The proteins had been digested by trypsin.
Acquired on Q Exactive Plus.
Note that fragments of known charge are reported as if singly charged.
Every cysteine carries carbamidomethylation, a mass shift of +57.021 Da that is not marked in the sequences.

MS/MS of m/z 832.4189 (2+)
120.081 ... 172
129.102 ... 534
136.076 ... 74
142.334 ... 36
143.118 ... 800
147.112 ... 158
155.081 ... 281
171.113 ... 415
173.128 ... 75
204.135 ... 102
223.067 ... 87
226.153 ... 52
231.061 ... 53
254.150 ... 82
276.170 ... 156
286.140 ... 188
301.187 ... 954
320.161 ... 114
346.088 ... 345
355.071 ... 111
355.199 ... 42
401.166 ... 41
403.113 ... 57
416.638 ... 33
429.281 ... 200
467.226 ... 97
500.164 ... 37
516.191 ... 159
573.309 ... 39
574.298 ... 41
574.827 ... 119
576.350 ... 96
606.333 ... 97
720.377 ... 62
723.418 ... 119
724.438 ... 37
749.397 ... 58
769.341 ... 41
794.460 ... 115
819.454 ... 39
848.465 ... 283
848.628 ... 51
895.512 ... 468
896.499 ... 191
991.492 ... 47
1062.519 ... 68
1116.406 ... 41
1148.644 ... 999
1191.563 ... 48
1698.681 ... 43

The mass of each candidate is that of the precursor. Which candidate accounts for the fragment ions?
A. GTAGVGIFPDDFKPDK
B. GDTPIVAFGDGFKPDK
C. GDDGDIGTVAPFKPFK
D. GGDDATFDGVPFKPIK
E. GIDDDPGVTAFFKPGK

E, that is, GIDDDPGVTAFFKPGK. How many b and y ions match? 2 for A, 1 for B, 1 for C, 1 for D and 15 for E.

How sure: 0.99
Fragment ions:
- F immonium, 120.081
- y1-H2O, 129.102
- a2, 143.118
- y1, 147.112
- internal-PG, 155.081
- b2, 171.113
- y2, 204.135
- internal-KP, 226.153
- internal-DD, 231.061
- internal-PGV, 254.150
- internal-FK, 276.170
- b3, 286.140
- y3, 301.187
- internal-TAF, 320.161
- internal-DDD, 346.088
- internal-PGVT, 355.199
- b4, 401.166
- y4, 429.281
- internal-TAFF, 467.226
- b5, 516.191
- y11²⁺, 574.827
- y5, 576.350
- y6, 723.418
- b8, 769.341
- y7, 794.460
- y8, 895.512
- y11, 1148.644